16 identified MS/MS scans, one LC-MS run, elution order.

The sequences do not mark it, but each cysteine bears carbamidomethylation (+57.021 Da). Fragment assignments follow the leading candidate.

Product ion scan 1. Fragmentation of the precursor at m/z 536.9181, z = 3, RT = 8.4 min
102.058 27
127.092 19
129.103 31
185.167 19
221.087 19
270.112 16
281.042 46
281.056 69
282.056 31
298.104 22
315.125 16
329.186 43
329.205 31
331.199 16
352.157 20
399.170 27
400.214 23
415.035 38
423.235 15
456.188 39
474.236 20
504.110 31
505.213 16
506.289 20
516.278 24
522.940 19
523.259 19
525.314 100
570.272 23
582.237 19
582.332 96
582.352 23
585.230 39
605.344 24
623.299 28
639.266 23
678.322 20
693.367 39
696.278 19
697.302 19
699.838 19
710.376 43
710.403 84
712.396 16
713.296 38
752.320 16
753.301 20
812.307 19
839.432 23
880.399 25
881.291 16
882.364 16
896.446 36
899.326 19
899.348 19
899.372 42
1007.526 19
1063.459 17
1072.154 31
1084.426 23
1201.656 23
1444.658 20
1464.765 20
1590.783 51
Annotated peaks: 329.186 (y3) | 525.314 (y5) | 582.332 (y6) | 710.403 (y7) | 839.432 (y8) | 896.446 (y9) | 399.170 (b4) | 456.188 (b5) | 585.230 (b6) | 713.296 (b7) | 899.348 (b9) | 1084.426 (b11) | 693.367 (y7-NH3) | 1444.658 (y15-NH3) | 315.125 (int GEQ)
Possible identities:
- M(ox)GPPGEQGEQGPVGPR (confidence 90%)
- MGPP(ox)GEQGEQGPVGPR (confidence 5%)
Localization is not certain.
Modifications: oxidation on M1
Backbone bonds with an ion: 9 of 15
Protein: Fibrillar collagen NC1 domain-containing protein (TASK_LOCUS3669, A0A0R3W1P3)

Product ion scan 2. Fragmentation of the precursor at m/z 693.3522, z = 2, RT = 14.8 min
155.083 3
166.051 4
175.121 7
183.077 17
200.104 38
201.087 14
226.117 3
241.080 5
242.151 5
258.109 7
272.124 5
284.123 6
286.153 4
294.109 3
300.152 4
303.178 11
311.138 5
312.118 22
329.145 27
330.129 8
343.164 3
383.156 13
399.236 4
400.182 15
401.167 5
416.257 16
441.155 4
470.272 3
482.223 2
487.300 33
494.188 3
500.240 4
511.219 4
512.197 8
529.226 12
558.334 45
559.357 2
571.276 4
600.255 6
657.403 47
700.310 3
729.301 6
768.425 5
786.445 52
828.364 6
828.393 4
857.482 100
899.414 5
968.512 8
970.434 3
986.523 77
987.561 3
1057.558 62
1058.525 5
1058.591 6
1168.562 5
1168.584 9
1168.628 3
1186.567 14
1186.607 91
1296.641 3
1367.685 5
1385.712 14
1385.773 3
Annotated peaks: 175.121 (y1) | 303.178 (y2) | 416.257 (y3) | 487.300 (y4) | 558.334 (y5) | 657.403 (y6) | 786.445 (y7) | 857.482 (y8) | 986.523 (y9) | 1057.558 (y10) | 1186.607 (y11) | 200.104 (b2) | 329.145 (b3) | 400.182 (b4) | 529.226 (b5) | 600.255 (b6) | 729.301 (b7) | 828.364 (b8) | 899.414 (b9) | 970.434 (b10) | 286.153 (y2-NH3) | 399.236 (y3-NH3) | 470.272 (y4-NH3) | 768.425 (y7-H2O) | 968.512 (y9-H2O) | 1168.584 (y11-H2O) | 1296.641 (y12-H2O) | 183.077 (b2-NH3) | 311.138 (b3-H2O) | 312.118 (b3-NH3) | 383.156 (b4-NH3) | 511.219 (b5-H2O) | 512.197 (b5-NH3) | 201.087 (int EA) | 242.151 (int LQ) | 258.109 (int QE) | 272.124 (int AEA) | 300.152 (int AEV) | 330.129 (int EAE) | 401.167 (int EAEA)
Possible identities:
- AQEAEAEVAALQR (confidence 99%)
Modifications: none
Backbone bonds with an ion: 11 of 12
Protein: Tropomyosin (TcWFU_002637, A0ABR4Q7U8)

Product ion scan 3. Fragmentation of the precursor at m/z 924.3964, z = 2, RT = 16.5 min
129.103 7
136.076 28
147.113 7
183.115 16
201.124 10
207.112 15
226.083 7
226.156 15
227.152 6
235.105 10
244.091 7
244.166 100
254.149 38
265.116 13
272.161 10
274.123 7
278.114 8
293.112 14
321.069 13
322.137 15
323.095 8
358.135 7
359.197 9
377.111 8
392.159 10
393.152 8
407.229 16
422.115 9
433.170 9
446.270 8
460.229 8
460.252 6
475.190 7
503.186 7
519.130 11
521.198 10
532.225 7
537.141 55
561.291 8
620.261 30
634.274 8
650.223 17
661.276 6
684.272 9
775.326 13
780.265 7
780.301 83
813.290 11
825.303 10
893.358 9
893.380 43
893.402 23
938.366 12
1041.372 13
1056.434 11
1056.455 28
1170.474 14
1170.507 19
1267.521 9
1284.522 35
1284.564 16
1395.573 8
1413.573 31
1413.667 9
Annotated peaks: 147.113 (y1) | 244.166 (y2) | 359.197 (y3) | 620.261 (y5) | 780.301 (y6) | 893.380 (y7) | 1056.455 (y8) | 1170.507 (y9) | 1284.522 (y10) | 1413.573 (y11) | 201.124 (b2) | 272.161 (b3) | 129.103 (y1-H2O) | 226.156 (y2-H2O) | 1267.521 (y10-NH3) | 1395.573 (y11-H2O) | 183.115 (b2-H2O) | 254.149 (b3-H2O) | 661.276 (b6-NH3) | 775.326 (b7-NH3) | 226.083 (int EN-H2O) | 244.091 (int EN) | 265.116 (int YE-CO) | 274.123 (int IC) | 278.114 (int NY) | 293.112 (int YE) | 321.069 (int CC) | 322.137 (int SAY) | 358.135 (int ENN) | 377.111 (int CTD) | 392.159 (int NNY) | 422.115 (int CCT) | 521.198 (int YENN) | 537.141 (int CCTD) | 136.076 (immonium Y)
Possible identities:
- LSAYENNYICCTDPK (confidence 99%)
Modifications: only the fixed ones
Backbone bonds with an ion: 12 of 14
Protein: phosphoenolpyruvate carboxykinase (GTP) (pepck, D2U5C7)

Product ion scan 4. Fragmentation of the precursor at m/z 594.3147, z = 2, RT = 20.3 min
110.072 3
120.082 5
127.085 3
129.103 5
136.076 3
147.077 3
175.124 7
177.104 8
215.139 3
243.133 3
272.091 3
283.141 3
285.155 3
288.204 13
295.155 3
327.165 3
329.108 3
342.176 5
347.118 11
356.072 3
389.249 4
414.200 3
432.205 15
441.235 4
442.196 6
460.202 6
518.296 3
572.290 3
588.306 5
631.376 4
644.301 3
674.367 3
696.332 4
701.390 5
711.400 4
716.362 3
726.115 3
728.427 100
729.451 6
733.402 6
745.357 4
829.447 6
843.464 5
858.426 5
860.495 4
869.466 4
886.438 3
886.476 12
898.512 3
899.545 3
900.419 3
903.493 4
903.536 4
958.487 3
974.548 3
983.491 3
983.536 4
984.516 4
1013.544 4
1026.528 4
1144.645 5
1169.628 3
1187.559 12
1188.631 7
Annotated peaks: 288.204 (y2) | 389.249 (y3) | 518.296 (y4) | 631.376 (y5) | 728.427 (y6) | 347.118 (b4) | 460.202 (b5) | 900.419 (b9) | 711.400 (y6-NH3) | 272.091 (b3-H2O) | 329.108 (b4-H2O) | 442.196 (b5-H2O) | 147.077 (a2) | 432.205 (a5) | 215.139 (int TI) | 243.133 (int LE) | 441.235 (int PLET)
Possible identities:
- SSDGIPLETIR (confidence 99%)
Modifications: none
Backbone bonds with an ion: 6 of 10
Protein: Collagen alpha-1 XV chain (TcWFU_004985, A0ABR4QL91)

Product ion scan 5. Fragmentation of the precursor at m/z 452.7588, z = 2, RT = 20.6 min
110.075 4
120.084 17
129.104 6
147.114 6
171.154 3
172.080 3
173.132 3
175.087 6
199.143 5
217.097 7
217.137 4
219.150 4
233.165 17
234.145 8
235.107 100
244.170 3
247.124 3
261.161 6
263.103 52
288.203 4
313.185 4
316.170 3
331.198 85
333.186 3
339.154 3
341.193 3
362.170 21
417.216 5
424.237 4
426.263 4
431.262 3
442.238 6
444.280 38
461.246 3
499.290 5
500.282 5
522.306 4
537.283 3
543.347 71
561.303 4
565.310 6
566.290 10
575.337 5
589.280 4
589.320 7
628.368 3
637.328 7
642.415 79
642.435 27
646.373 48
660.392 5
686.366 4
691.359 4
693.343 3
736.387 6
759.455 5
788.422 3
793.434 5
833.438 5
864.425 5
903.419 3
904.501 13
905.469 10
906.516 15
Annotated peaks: 147.114 (y1) | 234.145 (y2) | 331.198 (y3) | 444.280 (y4) | 543.347 (y5) | 642.415 (y6) | 263.103 (b2) | 362.170 (b3) | 461.246 (b4) | 313.185 (y3-H2O) | 426.263 (y4-H2O) | 235.107 (a2) | 199.143 (int VV)
Possible identities:
- DFVVLPSK (confidence 99%)
Modifications: none
Backbone bonds with an ion: 6 of 7

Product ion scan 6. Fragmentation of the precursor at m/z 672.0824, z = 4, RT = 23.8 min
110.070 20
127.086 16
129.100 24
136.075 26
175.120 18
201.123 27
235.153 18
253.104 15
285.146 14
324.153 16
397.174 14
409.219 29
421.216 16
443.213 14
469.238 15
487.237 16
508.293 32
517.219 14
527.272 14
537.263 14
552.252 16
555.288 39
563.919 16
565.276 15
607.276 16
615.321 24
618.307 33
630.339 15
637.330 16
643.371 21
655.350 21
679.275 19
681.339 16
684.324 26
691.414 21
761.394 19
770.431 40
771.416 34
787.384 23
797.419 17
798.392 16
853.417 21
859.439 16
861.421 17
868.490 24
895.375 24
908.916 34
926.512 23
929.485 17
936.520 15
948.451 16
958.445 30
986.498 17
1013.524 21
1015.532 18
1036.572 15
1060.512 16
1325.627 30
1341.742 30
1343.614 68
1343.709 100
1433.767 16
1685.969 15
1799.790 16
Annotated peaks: 175.120 (y1) | 409.219 (y3) | 508.293 (y4) | 770.431 (y6) | 926.512 (y8) | 555.288 (b5) | 684.324 (b6) | 797.419 (b7) | 787.384 (b13^2) | 908.916 (b16^2) | 958.445 (b17^2) | 1015.532 (b9-H2O) | 1799.790 (b16-NH3) | 110.070 (immonium H) | 136.075 (immonium Y)
Possible identities:
- RPVSDELVHWCHGDAGVVYVYAR (confidence 90%)
Modifications: only the fixed ones
Backbone bonds with an ion: 10 of 22

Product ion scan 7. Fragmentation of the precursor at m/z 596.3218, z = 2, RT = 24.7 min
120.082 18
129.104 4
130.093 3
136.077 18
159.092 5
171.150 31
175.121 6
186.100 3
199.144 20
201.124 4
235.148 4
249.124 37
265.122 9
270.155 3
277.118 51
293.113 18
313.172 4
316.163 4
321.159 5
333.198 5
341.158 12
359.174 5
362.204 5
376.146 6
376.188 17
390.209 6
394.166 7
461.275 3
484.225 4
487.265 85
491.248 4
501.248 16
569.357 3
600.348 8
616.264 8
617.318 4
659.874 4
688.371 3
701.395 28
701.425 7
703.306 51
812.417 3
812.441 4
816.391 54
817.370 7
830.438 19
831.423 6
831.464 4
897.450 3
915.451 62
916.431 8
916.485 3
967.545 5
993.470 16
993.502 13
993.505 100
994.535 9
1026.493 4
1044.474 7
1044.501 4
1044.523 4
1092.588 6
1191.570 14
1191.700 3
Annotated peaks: 390.209 (y3) | 487.265 (y4) | 600.348 (y5) | 701.395 (y6) | 830.438 (y7) | 993.505 (y8) | 199.144 (b2) | 362.204 (b3) | 491.248 (b4) | 316.163 (y2-NH3) | 171.150 (a2) | 341.158 (int PGW) | 136.077 (immonium Y) | 159.092 (immonium W)
Possible identities:
- VVYETLPGWK (confidence 99%)
Modifications: none
Backbone bonds with an ion: 6 of 9

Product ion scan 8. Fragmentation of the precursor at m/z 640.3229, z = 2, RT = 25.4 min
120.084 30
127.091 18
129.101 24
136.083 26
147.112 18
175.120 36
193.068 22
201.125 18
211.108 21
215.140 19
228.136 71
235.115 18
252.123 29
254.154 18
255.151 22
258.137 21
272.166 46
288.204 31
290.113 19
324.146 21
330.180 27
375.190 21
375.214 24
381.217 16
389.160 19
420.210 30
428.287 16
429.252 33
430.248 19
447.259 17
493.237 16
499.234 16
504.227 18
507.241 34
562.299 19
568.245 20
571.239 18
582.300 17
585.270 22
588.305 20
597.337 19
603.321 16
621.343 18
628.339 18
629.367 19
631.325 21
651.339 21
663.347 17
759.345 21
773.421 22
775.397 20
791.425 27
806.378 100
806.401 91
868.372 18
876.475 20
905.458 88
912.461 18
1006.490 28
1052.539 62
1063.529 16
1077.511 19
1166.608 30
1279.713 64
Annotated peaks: 147.112 (y1) | 420.210 (y4) | 507.241 (y5) | 375.190 (y7^2) | 806.378 (y8) | 905.458 (y9) | 1052.539 (y10) | 228.136 (b2) | 773.421 (b7) | 129.101 (y1-H2O) | 211.108 (b2-NH3) | 631.325 (prec-H2O^2)
Possible identities:
- LNFVGELSSADK (confidence 90%)
Modifications: none
Backbone bonds with an ion: 7 of 11

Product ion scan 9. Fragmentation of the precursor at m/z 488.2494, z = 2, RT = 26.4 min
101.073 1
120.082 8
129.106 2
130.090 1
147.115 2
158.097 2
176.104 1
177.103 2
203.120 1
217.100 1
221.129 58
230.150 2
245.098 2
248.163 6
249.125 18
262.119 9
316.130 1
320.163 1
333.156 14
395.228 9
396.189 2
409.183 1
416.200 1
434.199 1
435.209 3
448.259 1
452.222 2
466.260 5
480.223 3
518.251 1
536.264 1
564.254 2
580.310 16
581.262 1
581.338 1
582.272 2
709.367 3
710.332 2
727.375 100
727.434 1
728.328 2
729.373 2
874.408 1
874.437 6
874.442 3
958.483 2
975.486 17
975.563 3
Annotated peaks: 147.115 (y1) | 248.163 (y2) | 395.228 (y3) | 466.260 (y4) | 580.310 (y5) | 727.375 (y6) | 874.442 (y7) | 249.125 (b2) | 396.189 (b3) | 581.262 (b5) | 728.328 (b6) | 230.150 (y2-H2O) | 448.259 (y4-H2O) | 709.367 (y6-H2O) | 564.254 (b5-NH3) | 710.332 (b6-H2O) | 221.129 (a2) | 975.486 (prec) | 262.119 (int FN) | 333.156 (int FNA) | 409.183 (int FFN) | 434.199 (int NAFT) | 480.223 (int FFNA) | 120.082 (immonium F)
Possible identities:
- TFFNAFTK (confidence 99%)
Modifications: none
Backbone bonds with an ion: 7 of 7

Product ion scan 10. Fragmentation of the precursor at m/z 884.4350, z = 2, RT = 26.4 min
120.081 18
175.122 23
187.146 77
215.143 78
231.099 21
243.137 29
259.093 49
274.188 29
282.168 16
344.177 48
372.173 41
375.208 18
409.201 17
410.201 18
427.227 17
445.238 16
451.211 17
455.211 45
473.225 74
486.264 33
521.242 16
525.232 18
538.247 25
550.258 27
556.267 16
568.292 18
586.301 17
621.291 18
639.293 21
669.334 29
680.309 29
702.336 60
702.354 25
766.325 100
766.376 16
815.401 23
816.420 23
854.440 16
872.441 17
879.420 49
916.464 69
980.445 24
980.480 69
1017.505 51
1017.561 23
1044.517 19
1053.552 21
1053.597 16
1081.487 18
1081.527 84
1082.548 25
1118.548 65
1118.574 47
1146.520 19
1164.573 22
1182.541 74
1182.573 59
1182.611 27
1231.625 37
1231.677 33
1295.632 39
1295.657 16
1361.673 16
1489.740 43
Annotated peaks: 175.122 (y1) | 274.188 (y2) | 550.258 (y4) | 766.325 (y6) | 879.420 (y7) | 980.480 (y8) | 1081.527 (y9) | 1182.573 (y10) | 1295.657 (y11) | 215.143 (b2) | 344.177 (b3) | 473.225 (b4) | 586.301 (b5) | 1118.574 (y10-CH4SO) | 1164.573 (y10-H2O) | 1489.740 (y13-CH4SO) | 455.211 (b4-H2O) | 568.292 (b5-H2O) | 669.334 (b6-H2O) | 187.146 (a2)
Possible identities:
- TIEELTTTISEM(ox)EVR (confidence 99%)
Modifications: oxidation on M12
Backbone bonds with an ion: 11 of 14

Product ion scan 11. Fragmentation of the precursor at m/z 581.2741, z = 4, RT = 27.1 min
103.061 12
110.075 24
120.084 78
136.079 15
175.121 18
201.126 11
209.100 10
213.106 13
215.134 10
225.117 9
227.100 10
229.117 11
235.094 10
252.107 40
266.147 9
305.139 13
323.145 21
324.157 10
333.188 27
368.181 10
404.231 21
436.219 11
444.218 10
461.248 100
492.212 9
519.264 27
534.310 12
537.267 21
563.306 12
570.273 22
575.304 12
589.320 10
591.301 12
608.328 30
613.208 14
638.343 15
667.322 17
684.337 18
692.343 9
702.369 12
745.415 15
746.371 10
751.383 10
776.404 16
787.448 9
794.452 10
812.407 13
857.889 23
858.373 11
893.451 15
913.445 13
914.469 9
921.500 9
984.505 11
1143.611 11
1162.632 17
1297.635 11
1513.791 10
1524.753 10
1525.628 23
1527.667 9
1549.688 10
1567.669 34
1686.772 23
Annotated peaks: 175.121 (y1) | 333.188 (y3) | 404.231 (y4) | 461.248 (y5) | 812.407 (y8) | 913.445 (y9) | 984.505 (y10) | 1525.628 (y14) | 667.322 (y18^3) | 252.107 (b2) | 323.145 (b3) | 684.337 (b6) | 1567.669 (b14) | 857.889 (b15^2) | 444.218 (y5-NH3) | 305.139 (b3-H2O) | 519.264 (b5-H2O) | 1549.688 (b14-H2O) | 229.117 (int ID)
Possible identities:
- HNAITFIDECHATGFFGATGR (confidence 99%)
Modifications: only the fixed ones
Backbone bonds with an ion: 13 of 20

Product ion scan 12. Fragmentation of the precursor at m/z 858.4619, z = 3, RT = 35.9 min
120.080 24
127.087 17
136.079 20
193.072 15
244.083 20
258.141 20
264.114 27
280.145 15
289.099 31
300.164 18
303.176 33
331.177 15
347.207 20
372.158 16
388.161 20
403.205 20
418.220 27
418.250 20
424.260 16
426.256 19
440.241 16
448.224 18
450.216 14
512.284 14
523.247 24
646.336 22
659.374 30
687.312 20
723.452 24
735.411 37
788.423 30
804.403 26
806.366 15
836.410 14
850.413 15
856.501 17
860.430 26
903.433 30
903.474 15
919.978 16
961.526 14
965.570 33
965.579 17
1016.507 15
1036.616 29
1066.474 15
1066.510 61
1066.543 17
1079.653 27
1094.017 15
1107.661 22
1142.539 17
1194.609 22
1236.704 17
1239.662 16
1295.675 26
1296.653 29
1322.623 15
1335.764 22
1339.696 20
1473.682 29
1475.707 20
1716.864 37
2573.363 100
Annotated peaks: 303.176 (y3) | 860.430 (y8) | 1295.675 (y12) | 919.978 (y17^2) | 258.141 (b3) | 735.411 (b7) | 1335.764 (b13) | 659.374 (b13-H2O^2) | 2573.363 (prec)
Possible identities:
- GSIHQLVPYLAVGLQHGMQQIGAR (confidence 90%)
Modifications: none
Backbone bonds with an ion: 6 of 23

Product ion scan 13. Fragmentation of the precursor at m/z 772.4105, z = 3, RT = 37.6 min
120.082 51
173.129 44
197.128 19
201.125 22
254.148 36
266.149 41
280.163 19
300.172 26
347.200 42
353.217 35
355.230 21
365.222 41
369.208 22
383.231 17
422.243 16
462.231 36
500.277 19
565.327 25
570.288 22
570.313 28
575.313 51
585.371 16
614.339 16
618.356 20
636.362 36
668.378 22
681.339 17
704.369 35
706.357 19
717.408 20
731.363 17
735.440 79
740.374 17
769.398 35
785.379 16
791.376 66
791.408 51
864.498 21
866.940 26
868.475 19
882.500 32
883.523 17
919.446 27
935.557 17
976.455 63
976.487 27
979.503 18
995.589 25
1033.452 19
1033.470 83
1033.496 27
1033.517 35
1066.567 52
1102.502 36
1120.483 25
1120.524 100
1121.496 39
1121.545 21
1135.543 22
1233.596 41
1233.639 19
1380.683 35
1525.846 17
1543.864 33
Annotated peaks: 347.200 (y3) | 462.231 (y4) | 575.313 (y5) | 704.369 (y6) | 791.376 (y7) | 919.446 (y8) | 976.455 (y9) | 1033.496 (y10) | 1120.524 (y11) | 1233.596 (y12) | 1380.683 (y13) | 740.374 (y14^2) | 866.940 (y17^2) | 201.125 (b2) | 935.557 (b10) | 1102.502 (y11-H2O) | 731.363 (y14-H2O^2) | 280.163 (b3-H2O) | 565.327 (b6-H2O) | 173.129 (a2) | 254.148 (int VPG) | 353.217 (int VPGV) | 383.231 (int VPVS) | 120.082 (immonium F)
Possible identities:
- TVPVSVPGVVFLSGGQSELDATR (confidence 99%)
Modifications: none
Backbone bonds with an ion: 14 of 22

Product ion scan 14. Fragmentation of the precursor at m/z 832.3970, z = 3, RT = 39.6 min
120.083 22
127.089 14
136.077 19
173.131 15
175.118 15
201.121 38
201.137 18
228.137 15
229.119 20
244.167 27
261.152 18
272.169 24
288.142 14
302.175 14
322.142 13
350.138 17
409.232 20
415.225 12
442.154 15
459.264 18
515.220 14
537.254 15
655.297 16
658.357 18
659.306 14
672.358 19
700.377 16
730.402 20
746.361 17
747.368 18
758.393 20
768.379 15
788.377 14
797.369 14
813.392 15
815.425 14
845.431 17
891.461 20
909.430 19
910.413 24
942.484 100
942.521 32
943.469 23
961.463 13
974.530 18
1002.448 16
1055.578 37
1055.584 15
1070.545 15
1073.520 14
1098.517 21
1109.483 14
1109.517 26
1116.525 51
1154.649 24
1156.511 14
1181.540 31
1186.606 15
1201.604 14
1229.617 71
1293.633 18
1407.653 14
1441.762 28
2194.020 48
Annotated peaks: 175.118 (y1) | 272.169 (y2) | 409.232 (y3) | 746.361 (y6) | 909.430 (y7) | 1109.517 (y9) | 1293.633 (y11) | 1407.653 (y12) | 2194.020 (y19) | 201.121 (b2) | 302.175 (b3) | 173.131 (a2) | 322.142 (int AYS) | 442.154 (int PDND) | 120.083 (immonium F) | 136.077 (immonium Y)
Possible identities:
- SLTPDNDVFVNLAEAYSSYHPR (confidence 90%)
Modifications: none
Backbone bonds with an ion: 10 of 21
Protein: Yippee domain-containing protein (TASK_LOCUS4044, A0A158R7L3)

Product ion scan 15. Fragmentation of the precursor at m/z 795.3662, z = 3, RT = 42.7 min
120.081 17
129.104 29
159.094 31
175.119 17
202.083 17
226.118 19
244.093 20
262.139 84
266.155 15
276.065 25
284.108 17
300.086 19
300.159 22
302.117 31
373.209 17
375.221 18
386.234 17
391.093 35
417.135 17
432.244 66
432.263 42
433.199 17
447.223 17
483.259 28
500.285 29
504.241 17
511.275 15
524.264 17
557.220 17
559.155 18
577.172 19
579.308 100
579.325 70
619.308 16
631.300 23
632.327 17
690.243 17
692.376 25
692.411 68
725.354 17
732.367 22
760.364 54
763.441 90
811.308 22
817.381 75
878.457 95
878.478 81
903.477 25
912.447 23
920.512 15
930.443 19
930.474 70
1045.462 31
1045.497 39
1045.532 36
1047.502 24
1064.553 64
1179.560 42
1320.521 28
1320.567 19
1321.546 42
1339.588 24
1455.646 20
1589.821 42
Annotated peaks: 262.139 (y2) | 375.221 (y3) | 432.244 (y4) | 579.308 (y5) | 692.411 (y6) | 763.441 (y7) | 878.457 (y8) | 1064.553 (y9) | 1179.560 (y10) | 1339.588 (y11) | 386.234 (b4) | 500.285 (b5) | 760.364 (b7) | 817.381 (b8) | 930.474 (b9) | 1045.497 (b10) | 1320.567 (b12) | 373.209 (y7-H2O^2) | 1047.502 (y9-NH3) | 524.264 (y9-NH3^2) | 483.259 (b5-NH3) | 912.447 (b9-H2O) | 732.367 (a7) | 276.065 (int DC) | 391.093 (int DCD) | 447.223 (int DAIF) | 577.172 (int DCDW) | 120.081 (immonium F) | 159.094 (immonium W)
Possible identities:
- KGSINMEGLDCDWDAIFGLDK (confidence 99%)
Modifications: only the fixed ones
Backbone bonds with an ion: 15 of 20
Protein: phosphoenolpyruvate carboxykinase (GTP) (TASK_LOCUS1820, A0A0R3VWM5)

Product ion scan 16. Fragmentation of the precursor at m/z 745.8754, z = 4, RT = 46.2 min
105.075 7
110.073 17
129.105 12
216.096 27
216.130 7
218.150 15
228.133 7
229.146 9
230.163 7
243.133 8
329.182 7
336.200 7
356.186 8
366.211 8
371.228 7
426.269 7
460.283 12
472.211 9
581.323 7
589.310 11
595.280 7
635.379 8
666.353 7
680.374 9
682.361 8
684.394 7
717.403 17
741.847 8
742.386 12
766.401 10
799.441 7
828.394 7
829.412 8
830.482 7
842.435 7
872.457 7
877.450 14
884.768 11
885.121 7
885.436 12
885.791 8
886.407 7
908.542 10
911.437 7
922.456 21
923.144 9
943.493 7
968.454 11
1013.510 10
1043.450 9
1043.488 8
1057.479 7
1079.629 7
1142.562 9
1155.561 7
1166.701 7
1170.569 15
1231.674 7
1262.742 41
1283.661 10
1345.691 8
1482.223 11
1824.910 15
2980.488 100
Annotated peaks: 218.150 (y2) | 460.283 (y4) | 589.310 (y5) | 717.403 (y6) | 830.482 (y7) | 1345.691 (y12) | 877.450 (y16^2) | 1824.910 (y17) | 884.768 (y24^3) | 922.456 (y25^3) | 216.096 (b2) | 329.182 (b3) | 1043.488 (b9) | 911.437 (b17^2) | 371.228 (int LKE) | 472.211 (int AERD) | 110.073 (immonium H)
Possible identities:
- SQLEAERDNLASALHDAEEALKELEAK (confidence 90%)
Modifications: none
Backbone bonds with an ion: 12 of 26
Protein: Paramyosin (TcWFU_010237, A0ABR4QU26)

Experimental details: Taxonomy: Taenia hydatigena. Proteins were cut into peptides with trypsin. Spectra were acquired on TripleTOF 5600.